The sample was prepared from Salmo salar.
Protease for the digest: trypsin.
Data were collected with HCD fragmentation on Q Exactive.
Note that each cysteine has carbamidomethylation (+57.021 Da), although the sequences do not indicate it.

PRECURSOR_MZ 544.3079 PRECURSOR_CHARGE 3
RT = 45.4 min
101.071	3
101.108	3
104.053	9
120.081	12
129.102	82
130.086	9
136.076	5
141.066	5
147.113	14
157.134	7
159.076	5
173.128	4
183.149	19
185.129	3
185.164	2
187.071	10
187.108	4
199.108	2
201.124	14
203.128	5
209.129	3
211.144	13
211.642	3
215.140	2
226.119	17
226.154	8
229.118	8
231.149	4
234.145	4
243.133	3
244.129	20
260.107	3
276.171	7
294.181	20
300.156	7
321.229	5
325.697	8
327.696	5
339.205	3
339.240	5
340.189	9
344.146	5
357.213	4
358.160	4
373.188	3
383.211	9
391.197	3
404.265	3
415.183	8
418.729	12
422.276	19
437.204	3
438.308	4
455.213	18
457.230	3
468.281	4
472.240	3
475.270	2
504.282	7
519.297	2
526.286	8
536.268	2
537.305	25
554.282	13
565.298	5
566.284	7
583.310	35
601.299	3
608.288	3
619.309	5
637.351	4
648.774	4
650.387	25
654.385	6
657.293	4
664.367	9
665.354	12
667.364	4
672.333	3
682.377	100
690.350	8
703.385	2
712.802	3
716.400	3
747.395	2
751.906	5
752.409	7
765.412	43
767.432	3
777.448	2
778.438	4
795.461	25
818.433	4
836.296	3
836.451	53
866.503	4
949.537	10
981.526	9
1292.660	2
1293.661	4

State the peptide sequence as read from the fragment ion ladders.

The precursor ion (m/z 544.3079, charge 3+) has a neutral mass of 1629.902 Da.

The y series goes from the C-terminus, and its starting value is water plus a proton (19.018):
y1 147.113: +128.095 = K
y2 294.181: +147.068 = F
y3 422.276: +128.095 = K
y4 537.305: +115.029 = D
y5 650.387: +113.082 = L/I
y6 765.412: +115.025 = D
y7 836.451: +71.039 = A
y8 949.537: +113.086 = L/I
y ion 1292.660: +343.123 = residues not identified by this step
Intact peptide (MH+) less the final y ion: 338.25 = residues not identified by this step

b ions read from the N-terminal end; the starting point is a proton (1.007):
b2 226.154: +225.147 = possibly K + P (order not shown)
b3 339.240: +113.086 = L/I
b4 468.281: +129.041 = E
b5 583.310: +115.029 = D
b6 682.377: +99.067 = V
b7 795.461: +113.084 = L/I
b8 866.503: +71.042 = A
b9 981.526: +115.023 = D

From these steps alone: [225.147 Da]LEDVLADLDKFK. Leu and Ile weigh the same, so both are written L.

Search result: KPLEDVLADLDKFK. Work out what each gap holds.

Gap 225.147 -> KP (225.148)
Total: 1629.898 Da calculated, 1629.902 Da from the precursor.

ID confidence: high, 99%
Assignments: b6+ (682.38) | y1-H2O+ (129.10) | y7+ (836.45) | y6+ (765.41) | b5+ (583.31) | y5+ (650.39) | y4+ (537.31) | b7+ (795.46) | DK internal (244.13) | y2+ (294.18) | PL-CO internal (183.15) | y3+ (422.28) | PLED internal (455.21) | DL-CO internal (201.12) | y1+ (147.11) | PL internal (211.14) | PLEDV internal (554.28) | y7++ (418.73) | Imm-F (120.08) | b6-NH3+ (665.35) | y8+ (949.54) | AD internal (187.07) | y6++ (383.21) | b6-H2O+ (664.37) | y1-NH3+ (130.09) | b9+ (981.53) | PLE internal (340.19) | DL internal (229.12) | y5++ (325.70) | b2+ (226.15) | ADLD internal (415.18) | y2-H2O+ (276.17) | LAD internal (300.16) | y13++ iso1 (752.41) | LDKF internal (504.28) | b5-NH3+ (566.28) | LA-CO internal (157.13) | a6+ (654.39) | b3-H2O+ (321.23) | b5-H2O+ (565.30) | EDV internal (344.15) | b3+ (339.24) | y13++ (751.91) | AD-CO internal (159.08) | y3-NH3++ (203.13) | y7-H2O+ (818.43) | b8+ (866.50) | b4+ (468.28) | LDK internal (357.21) | b7-NH3+ (778.44) | LED internal (358.16) | PLEDVL internal (667.36) | LA internal (185.13) | DKF internal (391.20) | b2-NH3+ (209.13) | y3++ (211.64) | a1+ (101.11) | DLDK internal (472.24) | LEDV internal (457.23) | LE internal (243.13) | y3-H2O+ (404.27) | y11+ (1292.66) | LE-CO internal (215.14) | y8++ (475.27) | b7-H2O+ (777.45) | y4-H2O+ (519.30) | y12++ (703.39)